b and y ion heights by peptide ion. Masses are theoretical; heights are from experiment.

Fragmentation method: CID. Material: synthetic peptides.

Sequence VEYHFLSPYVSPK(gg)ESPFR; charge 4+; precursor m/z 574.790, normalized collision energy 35
210.124 → 10 y3++
229.118 → 40 b2
253.640 → 10 y4++
322.187 → 20 y2
338.658 → 10 b5++
395.200 → 40 b6++
419.240 → 140 y3
438.716 → 90 b7++
439.230 → 60 y6++
474.245 → 999 y11+++
487.756 → 739 y7++
503.256 → 190 y12+++
506.272 → 140 y4
529.241 → 30 b4
531.272 → 210 y8++
540.951 → 10 y13+++
554.616 → 110 b13+++
580.807 → 50 y9++
589.974 → 80 y14+++
597.630 → 30 b14+++
618.308 → 90 b10++
626.640 → 30 b15+++
635.315 → 160 y5
661.824 → 170 b11++
676.309 → 30 b5
690.014 → 609 y16+++
708.014 → 110 b17+++
710.351 → 30 b12++
710.865 → 869 y11++
733.029 → 220 y17+++
754.381 → 120 y12++
789.393 → 80 b6
810.923 → 20 y13++
876.425 → 250 b7
877.453 → 120 y6
884.457 → 30 y14++
895.941 → 10 b14++
974.505 → 40 y7
1061.537 → 20 y8
1136.541 → 30 b9

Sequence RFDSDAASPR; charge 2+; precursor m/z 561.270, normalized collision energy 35
175.119 → 40 y1
272.172 → 50 y2
304.177 → 40 b2
359.204 → 30 y3
419.204 → 410 b3
430.241 → 30 y4
483.220 → 50 y9++
501.278 → 999 y5
506.236 → 20 b4
616.305 → 30 y6
621.263 → 839 b5
692.300 → 50 b6
703.337 → 480 y7
763.337 → 90 b7
818.364 → 90 y8
850.369 → 210 b8
947.422 → 50 b9
965.432 → 130 y9

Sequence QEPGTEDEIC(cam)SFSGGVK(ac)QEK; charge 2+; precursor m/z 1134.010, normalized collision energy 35
574.320 → 60 y4
673.388 → 20 y5
730.409 → 20 y6
787.431 → 90 y7
874.463 → 180 y8
928.423 → 10 y16++
996.436 → 70 b18++
999.427 → 40 b9
1005.460 → 999 y18++
1021.531 → 60 y9
1069.981 → 60 y19++
1108.563 → 110 y10
1159.457 → 20 b10
1268.594 → 170 y11
1381.678 → 50 y12
1393.558 → 20 b12
1480.590 → 10 b13
1510.721 → 60 y13
1625.748 → 40 y14
1693.701 → 10 b16
1754.790 → 10 y15

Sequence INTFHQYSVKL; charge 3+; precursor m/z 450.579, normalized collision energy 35
228.134 → 188 b2
260.197 → 35 y2
329.182 → 59 b3
359.265 → 24 y3
369.213 → 106 y6++
371.188 → 35 b6++
437.743 → 129 y7++
476.250 → 35 b4
496.235 → 59 b8++
511.277 → 270 y8++
545.769 → 35 b9++
561.801 → 999 y9++
609.361 → 494 y5
613.309 → 24 b5
618.822 → 576 y10++
737.419 → 35 y6
874.478 → 12 y7

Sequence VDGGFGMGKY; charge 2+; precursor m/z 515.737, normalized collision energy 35
182.081 → 509 y1
215.103 → 300 b2
272.124 → 60 b3
278.133 → 20 y5++
310.176 → 80 y2
329.146 → 90 b4
351.668 → 40 y6++
367.198 → 430 y3
380.178 → 20 y7++
408.689 → 50 y8++
425.200 → 410 b9++
466.203 → 70 y9++
476.214 → 190 b5
498.238 → 579 y4
533.235 → 50 b6
555.260 → 619 y5
664.276 → 160 b7
702.328 → 190 y6
721.297 → 70 b8
759.349 → 80 y7
816.371 → 919 y8
849.392 → 999 b9
931.398 → 250 y9

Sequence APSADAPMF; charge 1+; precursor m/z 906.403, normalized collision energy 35
297.127 → 30 y2
327.166 → 40 b4
394.180 → 400 y3
442.193 → 210 b5
465.217 → 190 y4
513.230 → 999 b6
580.244 → 20 y5
610.283 → 40 b7
651.281 → 30 y6
738.313 → 50 y7
741.324 → 390 b8
835.365 → 50 y8

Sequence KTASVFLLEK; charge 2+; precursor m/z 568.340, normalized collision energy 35
230.150 → 29 b2
276.155 → 57 y2
389.239 → 86 y3
453.768 → 29 y8++
487.287 → 114 b5
495.287 → 86 b9++
502.324 → 86 y4
504.292 → 29 y9++
634.356 → 29 b6
649.392 → 200 y5
747.440 → 86 b7
748.460 → 114 y6
835.492 → 143 y7
860.524 → 143 b8
906.529 → 542 y8
989.567 → 314 b9
1007.577 → 999 y9